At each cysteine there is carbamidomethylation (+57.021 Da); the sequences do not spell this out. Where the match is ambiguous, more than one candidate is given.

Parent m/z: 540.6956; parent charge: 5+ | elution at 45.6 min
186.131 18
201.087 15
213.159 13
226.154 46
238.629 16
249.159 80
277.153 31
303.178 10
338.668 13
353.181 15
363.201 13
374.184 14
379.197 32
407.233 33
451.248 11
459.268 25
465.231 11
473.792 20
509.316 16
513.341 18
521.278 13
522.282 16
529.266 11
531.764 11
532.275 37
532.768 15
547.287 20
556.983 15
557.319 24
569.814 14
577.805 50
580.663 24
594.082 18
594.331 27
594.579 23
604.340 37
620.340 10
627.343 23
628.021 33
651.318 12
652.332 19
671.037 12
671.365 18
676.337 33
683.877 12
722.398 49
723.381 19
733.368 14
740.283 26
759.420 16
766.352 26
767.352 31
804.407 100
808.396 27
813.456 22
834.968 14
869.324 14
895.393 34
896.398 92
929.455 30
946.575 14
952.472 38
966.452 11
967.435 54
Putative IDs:
1) AAPSPPPAEAAAPKPEAEAPAKHPGVLK [0.90]
Modified residues: none; Formula: C122H195N33O36; Theoretical neutral mass: 2698.4442 Da; Explained intensity: 28%; Cleavages seen: 11 of 27
What each peak is: y14^2 = 722.40, b21-18^2 = 952.47, y18^3 = 604.34, y19^3 = 628.02, int. PSPP = 379.20, y16^3 M+1 = 557.32, y17^3 = 580.66, y9^2 = 473.79, int. PSPPPA = 547.29, int. PKPEAE = 652.33, y5 = 513.34, y10^2 = 509.32, y23^3 = 759.42, int. APSP = 353.18, y16^3 = 556.98, y9 = 946.58, y16^2 = 834.97, b16-17^2 = 733.37, b6 = 521.28, int. PPPA = 363.20, y20^3 = 671.04

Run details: The sample comes from Cricetulus griseus. Sample details: strain: CHO-K1 (monoclonal antibody producing); material: cells; medium: SFM-II; treatment: temperature shift to 31 °C. Peptides were generated by digestion with trypsin. The instrument in this experiment was Orbitrap Eclipse; ions were fragmented by HCD.